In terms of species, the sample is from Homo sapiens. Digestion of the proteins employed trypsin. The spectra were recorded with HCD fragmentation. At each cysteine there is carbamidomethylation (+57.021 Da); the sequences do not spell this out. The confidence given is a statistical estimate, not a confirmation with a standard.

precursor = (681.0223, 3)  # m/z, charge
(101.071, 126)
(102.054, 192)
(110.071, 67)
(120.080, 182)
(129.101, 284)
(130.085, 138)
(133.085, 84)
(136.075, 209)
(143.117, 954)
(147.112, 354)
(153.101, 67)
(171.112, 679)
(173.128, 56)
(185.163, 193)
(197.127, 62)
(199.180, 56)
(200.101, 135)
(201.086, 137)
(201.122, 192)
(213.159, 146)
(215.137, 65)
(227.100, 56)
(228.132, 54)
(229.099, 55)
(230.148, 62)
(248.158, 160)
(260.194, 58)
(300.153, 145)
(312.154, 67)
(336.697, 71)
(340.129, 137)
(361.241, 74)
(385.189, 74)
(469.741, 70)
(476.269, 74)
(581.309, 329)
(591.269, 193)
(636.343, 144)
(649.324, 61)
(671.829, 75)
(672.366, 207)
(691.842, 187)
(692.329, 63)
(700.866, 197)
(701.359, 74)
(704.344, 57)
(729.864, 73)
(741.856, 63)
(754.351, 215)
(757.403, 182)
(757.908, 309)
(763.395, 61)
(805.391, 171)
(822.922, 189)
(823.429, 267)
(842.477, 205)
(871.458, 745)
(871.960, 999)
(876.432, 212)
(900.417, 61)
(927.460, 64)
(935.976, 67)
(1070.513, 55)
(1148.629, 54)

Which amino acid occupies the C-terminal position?
K (lysine).

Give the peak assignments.
147.112 [y1+ +K], 248.158 [y2+ +T], 361.241 [y3+ +I], 476.269 [y4+ +D], 336.697 [y6++ +PV], 842.477 [y8+ +GL], 636.343 [y12++], 700.866 [y13++ +E], 757.403 [y14++ +L], 822.922 [y15++ +M], 871.458 [y16++ +P], 581.309 [y16+++], 935.976 [y17++ +E], 171.112 [b2+ +GL], 300.153 [b3+ +E], 129.101 [y1-H2O+], 130.085 [y1-NH3+], 230.148 [y2-H2O+], 927.460 [y17-NH3++], 153.101 [b2-H2O+], 591.269 [b11-H2O++], 143.117 [a2+], 312.154 [int. PVD], 102.054 [Imm-E], 757.908 [y14++ isotope], 823.429 [y15++ isotope], 871.960 [y16++ isotope]

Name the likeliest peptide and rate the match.
GLEPMLEASRN[Deamidated]GLPVDITK
Match confidence: 99%